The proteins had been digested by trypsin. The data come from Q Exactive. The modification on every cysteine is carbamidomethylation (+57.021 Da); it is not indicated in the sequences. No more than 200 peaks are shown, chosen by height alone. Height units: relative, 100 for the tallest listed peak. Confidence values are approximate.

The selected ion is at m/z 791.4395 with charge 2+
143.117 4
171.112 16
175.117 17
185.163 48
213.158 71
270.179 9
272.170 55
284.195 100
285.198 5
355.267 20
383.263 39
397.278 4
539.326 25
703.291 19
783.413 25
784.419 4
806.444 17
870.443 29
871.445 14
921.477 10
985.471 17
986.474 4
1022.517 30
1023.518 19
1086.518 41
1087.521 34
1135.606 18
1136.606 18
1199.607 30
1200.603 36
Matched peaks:
175.117 y(1)
272.170 y(2)
539.326 y(5)
783.413 y(7)
870.443 y(8)
985.471 y(9)
1086.518 y(10)
1199.607 y(11)
213.158 b(2)
284.195 b(3)
383.263 b(4)
806.444 y(8)-64
921.477 y(9)-64
1022.517 y(10)-64
1135.606 y(11)-64
185.163 a(2)
355.267 a(4)
143.117 int VA-28
171.112 int VA
270.179 int VAV
285.198 b(3)+i
784.419 y(7)+i
871.445 y(8)+i
986.474 y(9)+i
1023.518 y(10)-64+i
1087.521 y(10)+i
1136.606 y(11)-64+i
1200.603 y(11)+i
Best candidate: IVAVLTDSPM(ox)PGIPR
Estimated probability: 0.99
Modifications: oxidation on M10
Elemental formula: C70H120N18O21S
Error: +3.1 ppm
Intensity explained: 97%
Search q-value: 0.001
Measured neutral mass: 1580.864 Da